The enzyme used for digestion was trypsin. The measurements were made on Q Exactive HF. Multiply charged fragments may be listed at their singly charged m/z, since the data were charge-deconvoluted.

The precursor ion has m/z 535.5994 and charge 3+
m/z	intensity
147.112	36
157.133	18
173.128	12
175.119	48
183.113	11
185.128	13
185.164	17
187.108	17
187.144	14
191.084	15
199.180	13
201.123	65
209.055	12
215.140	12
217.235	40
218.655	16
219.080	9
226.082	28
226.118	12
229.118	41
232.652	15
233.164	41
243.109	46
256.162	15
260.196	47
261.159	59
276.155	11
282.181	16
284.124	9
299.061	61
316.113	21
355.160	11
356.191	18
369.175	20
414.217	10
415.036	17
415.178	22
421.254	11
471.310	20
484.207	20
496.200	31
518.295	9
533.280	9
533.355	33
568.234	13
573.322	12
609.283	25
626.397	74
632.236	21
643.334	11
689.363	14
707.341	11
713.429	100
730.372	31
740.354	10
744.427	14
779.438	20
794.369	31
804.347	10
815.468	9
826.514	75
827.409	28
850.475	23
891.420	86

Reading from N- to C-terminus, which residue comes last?
Lysine, written K.

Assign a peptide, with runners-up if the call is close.
VEADVSLPSM(+15.99)QGDLK
Reliability: very strong

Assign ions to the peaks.
y1 147.112
a2 201.123
b2 229.118
y2 260.196
int(EAD) 316.113
b4 415.178
int(PSM(+15.99)QGD) 632.236
y6 707.341
y7-CH4SO 730.372
y7 794.369
y8 891.420

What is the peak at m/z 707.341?
The peak at m/z 707.341 belongs to y6, i.e. the last 6 residues (MQGDLK), charge 1+.

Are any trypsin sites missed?
No, none.